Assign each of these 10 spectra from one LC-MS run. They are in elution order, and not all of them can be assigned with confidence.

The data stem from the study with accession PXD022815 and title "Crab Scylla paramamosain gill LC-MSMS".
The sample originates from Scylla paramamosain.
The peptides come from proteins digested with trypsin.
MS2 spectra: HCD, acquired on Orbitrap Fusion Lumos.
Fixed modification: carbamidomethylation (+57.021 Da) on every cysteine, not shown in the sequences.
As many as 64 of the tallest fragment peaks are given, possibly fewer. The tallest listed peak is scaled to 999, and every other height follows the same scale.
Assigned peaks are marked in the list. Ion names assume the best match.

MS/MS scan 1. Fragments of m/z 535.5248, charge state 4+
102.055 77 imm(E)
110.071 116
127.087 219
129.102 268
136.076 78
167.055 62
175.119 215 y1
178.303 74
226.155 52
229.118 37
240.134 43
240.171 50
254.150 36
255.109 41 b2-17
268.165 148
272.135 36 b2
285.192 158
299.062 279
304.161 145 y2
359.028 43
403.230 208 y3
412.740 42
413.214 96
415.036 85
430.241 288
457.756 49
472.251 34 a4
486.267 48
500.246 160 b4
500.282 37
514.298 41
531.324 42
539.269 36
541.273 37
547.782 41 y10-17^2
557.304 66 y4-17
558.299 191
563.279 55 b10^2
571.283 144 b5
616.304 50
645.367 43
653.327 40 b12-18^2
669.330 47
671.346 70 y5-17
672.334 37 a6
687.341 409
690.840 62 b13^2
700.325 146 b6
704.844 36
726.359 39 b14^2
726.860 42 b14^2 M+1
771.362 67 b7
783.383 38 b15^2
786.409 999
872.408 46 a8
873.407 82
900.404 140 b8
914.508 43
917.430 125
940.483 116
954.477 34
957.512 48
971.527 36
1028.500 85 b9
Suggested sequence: DRVEAEAEKPPTGANK[Carbamyl]VER - 80% or DRVEAEAEK[Carbamyl]PPTGANKVER - 10% or another sequence or form - 10%
Localization is not certain.

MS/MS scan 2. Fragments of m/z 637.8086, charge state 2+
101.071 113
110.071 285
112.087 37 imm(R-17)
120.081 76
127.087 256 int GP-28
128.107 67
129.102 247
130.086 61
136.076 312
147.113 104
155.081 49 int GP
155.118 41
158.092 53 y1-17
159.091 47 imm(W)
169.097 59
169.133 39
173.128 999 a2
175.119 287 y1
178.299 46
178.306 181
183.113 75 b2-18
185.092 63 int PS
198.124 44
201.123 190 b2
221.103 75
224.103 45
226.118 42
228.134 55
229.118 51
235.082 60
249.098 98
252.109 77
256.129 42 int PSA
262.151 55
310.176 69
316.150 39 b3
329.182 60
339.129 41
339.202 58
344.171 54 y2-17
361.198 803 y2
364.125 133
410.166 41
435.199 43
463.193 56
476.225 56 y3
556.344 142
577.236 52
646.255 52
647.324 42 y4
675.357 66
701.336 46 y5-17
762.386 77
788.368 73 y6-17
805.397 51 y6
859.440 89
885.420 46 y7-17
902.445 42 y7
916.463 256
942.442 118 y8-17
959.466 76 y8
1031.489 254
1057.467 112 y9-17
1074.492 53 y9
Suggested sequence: TVDGPSAK[Carbamyl]DWR - 90%

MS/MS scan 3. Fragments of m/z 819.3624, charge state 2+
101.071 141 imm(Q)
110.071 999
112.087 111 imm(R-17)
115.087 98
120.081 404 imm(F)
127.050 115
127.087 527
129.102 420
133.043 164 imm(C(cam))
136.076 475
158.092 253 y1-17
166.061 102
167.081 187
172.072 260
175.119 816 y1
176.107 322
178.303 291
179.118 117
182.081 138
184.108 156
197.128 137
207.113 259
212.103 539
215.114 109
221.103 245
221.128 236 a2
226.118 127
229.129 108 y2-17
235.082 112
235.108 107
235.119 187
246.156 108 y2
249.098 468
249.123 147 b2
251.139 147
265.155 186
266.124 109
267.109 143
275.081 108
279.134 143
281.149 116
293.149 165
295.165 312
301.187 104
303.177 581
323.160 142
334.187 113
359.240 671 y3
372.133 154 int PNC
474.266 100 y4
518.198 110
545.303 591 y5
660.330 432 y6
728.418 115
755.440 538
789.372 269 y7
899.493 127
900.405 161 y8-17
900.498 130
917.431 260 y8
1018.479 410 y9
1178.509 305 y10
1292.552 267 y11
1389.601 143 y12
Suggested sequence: FTPNCTQEDADLAR - 99%

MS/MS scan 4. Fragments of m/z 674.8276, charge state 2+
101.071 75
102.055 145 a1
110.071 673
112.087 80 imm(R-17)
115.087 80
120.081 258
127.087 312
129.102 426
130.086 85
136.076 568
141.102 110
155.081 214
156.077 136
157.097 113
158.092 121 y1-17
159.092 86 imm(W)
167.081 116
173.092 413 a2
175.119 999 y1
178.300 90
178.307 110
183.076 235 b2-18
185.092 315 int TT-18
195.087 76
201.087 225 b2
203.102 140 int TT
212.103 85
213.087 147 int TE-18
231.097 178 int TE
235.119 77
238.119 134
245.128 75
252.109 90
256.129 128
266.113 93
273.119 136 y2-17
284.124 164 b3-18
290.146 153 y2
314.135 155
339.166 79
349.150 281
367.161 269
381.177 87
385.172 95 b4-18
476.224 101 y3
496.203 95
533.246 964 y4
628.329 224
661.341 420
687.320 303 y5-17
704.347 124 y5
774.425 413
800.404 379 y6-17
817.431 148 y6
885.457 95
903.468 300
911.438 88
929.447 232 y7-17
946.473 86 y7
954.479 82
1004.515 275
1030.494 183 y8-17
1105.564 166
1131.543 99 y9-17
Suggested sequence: EATTELK[Carbamyl]GWDR - 90%

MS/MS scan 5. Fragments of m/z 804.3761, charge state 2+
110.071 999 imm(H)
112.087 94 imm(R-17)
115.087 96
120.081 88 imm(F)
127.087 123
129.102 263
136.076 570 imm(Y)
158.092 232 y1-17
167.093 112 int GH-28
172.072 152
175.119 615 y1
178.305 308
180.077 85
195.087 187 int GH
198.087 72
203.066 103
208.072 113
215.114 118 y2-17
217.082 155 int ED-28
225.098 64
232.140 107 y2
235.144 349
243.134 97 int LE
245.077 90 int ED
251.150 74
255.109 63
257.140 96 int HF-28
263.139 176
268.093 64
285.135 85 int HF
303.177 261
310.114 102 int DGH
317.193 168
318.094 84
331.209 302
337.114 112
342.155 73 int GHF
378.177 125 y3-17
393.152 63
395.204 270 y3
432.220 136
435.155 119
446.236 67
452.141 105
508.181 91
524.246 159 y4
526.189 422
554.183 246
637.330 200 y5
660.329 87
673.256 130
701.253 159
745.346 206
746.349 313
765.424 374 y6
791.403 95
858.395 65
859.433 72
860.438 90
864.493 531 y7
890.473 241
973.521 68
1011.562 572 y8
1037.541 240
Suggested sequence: [Carbamyl]-DEDGHFVKLEYGR - 40% or DEDGHFVK[Carbamyl]LEYGR - 20% or another sequence or form - 40%
Localization is not certain.

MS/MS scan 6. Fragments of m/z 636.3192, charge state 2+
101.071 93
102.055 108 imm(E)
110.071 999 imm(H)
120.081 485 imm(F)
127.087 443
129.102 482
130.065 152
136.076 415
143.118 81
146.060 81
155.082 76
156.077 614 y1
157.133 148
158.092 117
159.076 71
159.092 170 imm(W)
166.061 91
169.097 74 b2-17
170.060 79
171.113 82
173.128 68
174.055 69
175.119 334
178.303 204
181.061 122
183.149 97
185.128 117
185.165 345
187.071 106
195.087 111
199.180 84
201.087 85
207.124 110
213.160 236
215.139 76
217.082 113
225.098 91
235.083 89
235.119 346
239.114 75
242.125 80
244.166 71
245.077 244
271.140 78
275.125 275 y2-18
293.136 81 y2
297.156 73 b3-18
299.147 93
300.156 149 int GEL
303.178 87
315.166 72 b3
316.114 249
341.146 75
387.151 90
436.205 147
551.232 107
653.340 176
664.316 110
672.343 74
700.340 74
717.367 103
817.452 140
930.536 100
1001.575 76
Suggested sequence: KGELFFWAHH - 30% or another sequence or form - 70%

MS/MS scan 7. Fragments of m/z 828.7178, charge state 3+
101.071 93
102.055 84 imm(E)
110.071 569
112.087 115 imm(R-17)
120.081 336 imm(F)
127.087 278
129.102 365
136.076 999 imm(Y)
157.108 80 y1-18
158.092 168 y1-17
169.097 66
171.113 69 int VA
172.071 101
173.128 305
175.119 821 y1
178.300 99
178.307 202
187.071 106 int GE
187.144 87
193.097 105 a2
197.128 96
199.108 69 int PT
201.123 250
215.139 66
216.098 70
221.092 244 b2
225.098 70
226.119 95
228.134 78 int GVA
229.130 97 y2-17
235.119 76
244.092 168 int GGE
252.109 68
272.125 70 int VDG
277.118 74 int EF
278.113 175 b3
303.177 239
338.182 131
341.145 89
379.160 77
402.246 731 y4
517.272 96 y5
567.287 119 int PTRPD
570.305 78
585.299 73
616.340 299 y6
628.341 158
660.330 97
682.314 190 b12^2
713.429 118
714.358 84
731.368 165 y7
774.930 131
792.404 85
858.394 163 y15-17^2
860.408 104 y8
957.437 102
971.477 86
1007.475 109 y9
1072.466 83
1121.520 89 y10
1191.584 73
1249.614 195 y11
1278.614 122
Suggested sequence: YGGEFPTRPDN[Deamidated]KNFEDVDGVAR - 85% or another sequence or form - 15%

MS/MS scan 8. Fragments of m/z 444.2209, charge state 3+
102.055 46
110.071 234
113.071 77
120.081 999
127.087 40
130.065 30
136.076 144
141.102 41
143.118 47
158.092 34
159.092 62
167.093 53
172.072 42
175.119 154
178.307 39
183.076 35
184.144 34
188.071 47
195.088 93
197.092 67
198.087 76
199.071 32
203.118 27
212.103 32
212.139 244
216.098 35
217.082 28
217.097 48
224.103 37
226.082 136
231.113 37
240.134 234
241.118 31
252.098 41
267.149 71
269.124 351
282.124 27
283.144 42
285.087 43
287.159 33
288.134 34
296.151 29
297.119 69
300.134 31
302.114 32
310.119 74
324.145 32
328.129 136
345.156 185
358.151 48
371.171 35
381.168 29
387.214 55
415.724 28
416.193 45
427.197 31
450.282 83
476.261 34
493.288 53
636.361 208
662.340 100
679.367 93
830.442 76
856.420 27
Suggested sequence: not identified

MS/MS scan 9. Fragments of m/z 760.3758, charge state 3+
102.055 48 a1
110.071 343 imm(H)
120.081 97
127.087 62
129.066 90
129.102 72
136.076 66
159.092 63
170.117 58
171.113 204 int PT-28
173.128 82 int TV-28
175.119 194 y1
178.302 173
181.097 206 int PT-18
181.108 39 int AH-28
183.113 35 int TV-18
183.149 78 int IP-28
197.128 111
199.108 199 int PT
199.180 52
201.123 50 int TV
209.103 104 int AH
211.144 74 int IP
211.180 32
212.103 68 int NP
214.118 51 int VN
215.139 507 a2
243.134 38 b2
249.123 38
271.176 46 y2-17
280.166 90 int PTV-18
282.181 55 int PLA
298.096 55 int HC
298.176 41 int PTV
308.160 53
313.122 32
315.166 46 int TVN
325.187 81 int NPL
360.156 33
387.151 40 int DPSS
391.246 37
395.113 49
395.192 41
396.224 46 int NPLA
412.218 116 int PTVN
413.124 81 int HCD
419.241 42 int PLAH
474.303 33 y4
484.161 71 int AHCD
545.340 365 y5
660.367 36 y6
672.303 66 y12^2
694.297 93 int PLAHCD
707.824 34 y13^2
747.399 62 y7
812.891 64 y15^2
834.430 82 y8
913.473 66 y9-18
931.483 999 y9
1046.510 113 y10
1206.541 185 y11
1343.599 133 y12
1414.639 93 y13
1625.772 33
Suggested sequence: EIPTVNPLAHCDPSSDASVLR isolated at M+1 - 99%

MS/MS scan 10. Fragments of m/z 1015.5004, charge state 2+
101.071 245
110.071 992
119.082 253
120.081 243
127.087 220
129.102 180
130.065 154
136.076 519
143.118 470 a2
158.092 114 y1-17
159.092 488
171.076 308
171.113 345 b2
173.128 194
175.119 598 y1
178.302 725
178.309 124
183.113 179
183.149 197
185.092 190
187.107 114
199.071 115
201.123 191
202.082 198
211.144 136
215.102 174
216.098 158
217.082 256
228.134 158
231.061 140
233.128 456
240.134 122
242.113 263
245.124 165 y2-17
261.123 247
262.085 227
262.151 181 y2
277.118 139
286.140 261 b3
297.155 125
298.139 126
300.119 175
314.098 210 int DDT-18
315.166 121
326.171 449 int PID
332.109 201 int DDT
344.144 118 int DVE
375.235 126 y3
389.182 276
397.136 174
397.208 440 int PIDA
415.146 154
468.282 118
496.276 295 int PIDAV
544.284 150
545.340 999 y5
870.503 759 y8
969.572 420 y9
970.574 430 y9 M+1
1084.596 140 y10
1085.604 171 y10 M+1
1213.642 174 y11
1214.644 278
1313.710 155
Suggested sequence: AVDDTTDVEDVPIDAVISR - 99%